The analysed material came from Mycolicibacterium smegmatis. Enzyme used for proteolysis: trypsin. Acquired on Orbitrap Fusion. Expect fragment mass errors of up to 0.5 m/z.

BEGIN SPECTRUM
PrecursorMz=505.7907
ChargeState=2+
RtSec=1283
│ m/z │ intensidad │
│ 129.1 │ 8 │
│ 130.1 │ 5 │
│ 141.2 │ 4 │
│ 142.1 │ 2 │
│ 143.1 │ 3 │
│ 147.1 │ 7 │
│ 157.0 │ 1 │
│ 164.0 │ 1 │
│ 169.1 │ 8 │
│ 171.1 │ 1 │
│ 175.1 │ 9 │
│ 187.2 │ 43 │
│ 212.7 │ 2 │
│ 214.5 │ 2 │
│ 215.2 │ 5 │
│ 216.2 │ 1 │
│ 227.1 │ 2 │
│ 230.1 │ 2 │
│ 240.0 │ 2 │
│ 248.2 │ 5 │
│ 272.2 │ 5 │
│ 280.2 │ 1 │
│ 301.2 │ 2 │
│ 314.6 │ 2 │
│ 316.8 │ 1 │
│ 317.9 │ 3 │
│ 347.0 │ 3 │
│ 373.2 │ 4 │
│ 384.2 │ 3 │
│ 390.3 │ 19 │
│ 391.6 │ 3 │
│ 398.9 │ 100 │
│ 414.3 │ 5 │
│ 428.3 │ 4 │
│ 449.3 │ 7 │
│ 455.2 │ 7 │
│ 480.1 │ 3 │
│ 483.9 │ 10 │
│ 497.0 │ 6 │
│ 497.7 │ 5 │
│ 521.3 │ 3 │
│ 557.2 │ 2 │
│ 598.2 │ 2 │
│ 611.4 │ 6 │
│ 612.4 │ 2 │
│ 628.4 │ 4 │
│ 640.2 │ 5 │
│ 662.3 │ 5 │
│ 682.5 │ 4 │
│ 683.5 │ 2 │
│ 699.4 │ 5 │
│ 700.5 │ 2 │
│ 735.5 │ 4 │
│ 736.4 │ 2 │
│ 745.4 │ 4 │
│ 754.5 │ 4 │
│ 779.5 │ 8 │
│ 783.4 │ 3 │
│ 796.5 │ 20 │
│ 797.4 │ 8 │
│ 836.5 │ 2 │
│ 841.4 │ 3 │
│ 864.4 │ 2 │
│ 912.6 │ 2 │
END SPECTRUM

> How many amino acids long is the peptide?
A total of 9 residues.

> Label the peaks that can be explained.
175.1,y1
272.2,y2
428.3,y3
628.4,y5
699.4,y6
796.5,y7
398.9,y7^2
215.2,b2
836.5,b8
611.4,y5-NH3
682.5,y6-NH3
779.5,y7-NH3
187.2,a2
612.4,y5-NH3 13C
683.5,y6-NH3 13C
700.5,y6 13C
797.4,y7 13C

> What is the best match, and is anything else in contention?
TLPAAERPR
Probability: 99%
Alternative assignments: n/a

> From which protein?
Acyl-CoA ligase FadD31 (MSMEI_4769, I7FR23), residues 183 to 191 (not unique: other genes encoding it, 1).

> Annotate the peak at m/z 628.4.
Assignment for m/z 628.4: y5, i.e. the last 5 residues (AERPR), charge 1+.

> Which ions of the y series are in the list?
y1, y2, y3, y5, y6 and y7.